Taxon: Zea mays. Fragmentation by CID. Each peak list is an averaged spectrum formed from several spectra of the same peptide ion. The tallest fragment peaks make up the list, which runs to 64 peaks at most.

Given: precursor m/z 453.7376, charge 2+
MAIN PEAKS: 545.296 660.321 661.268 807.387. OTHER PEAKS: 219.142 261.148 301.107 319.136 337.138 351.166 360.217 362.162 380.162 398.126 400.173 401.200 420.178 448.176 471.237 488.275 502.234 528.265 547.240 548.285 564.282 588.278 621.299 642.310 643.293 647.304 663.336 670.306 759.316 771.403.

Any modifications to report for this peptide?
No reportable modification.

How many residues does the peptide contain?
Residue count: 9.

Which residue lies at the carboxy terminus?
Residue: lysine (K).

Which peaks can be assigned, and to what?
261.148 y3 +GGK
360.217 y4 +V
488.275 y5 +Q
545.296 y6 +G
660.321 y7 +D
807.387 y8 +F
362.162 b3 +VFD
547.240 b5 +GQ
528.265 y6-NH3
642.310 y7-H2O
643.293 y7-NH3
219.142 a2
301.107 int. DGQ
400.173 int. DGQV
448.176 int. FDGQ

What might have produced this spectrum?
VFDGQVGGK
Reliability: high, 99%
Other possibilities: nothing close

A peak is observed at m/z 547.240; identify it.
mz=547.240; ion=b5; description=the first 5 residues (VFDGQ), charge 1+